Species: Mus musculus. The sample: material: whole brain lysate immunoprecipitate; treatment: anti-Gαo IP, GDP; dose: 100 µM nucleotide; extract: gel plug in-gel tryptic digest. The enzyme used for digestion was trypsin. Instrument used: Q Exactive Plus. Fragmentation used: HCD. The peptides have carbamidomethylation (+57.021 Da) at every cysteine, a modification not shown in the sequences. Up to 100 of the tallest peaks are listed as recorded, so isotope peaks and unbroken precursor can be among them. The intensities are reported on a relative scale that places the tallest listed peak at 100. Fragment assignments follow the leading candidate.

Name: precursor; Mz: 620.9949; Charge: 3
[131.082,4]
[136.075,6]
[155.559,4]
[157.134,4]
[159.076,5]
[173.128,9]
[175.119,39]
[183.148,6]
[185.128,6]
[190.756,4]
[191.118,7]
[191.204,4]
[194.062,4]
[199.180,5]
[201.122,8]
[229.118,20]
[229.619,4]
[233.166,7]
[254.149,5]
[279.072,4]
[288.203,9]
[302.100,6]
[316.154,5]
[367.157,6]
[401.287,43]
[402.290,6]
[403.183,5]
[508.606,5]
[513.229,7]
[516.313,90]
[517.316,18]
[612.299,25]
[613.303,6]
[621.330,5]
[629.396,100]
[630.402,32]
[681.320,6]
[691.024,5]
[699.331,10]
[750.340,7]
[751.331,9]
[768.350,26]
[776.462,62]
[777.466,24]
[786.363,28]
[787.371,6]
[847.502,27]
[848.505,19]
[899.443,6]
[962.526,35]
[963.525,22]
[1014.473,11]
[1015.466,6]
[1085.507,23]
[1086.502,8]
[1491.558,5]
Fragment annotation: 629.396 -> y5 | 516.313 -> y4 | 776.462 -> y6 | 401.287 -> y3 | 175.119 -> y1 | 962.526 -> y8 | 630.402 -> y5 isotope | 786.363 -> b7 | 847.502 -> y7 | 768.350 -> b7-18 | 612.299 -> b5 | 777.466 -> y6 isotope | 1085.507 -> b10 | 963.525 -> y8 isotope | 229.118 -> int EV | 848.505 -> y7 isotope | 517.316 -> y4 isotope | 1014.473 -> b9 | 699.331 -> b6 | 173.128 -> int SL-28 | 288.203 -> y2 | 201.122 -> int SL | 1086.502 -> b10 isotope | 513.229 -> b4 | 402.290 -> y3 isotope | 787.371 -> b7 isotope | 899.443 -> b8 | 613.303 -> b5 isotope | 681.320 -> b6-18 | 367.157 -> b3-17 | 403.183 -> int EVSS
Potential peptides: {"[Delta:H(2)C(2)]-KNDEVSSLDAFLDLIR": "85%", "anything else": "15%"}
Modified residues: an acetaldehyde adduct on the N-terminus
Mass error: -0.0 ppm
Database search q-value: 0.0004
From protein: Excitatory amino acid transporter 2 (Slc1a2, P43006)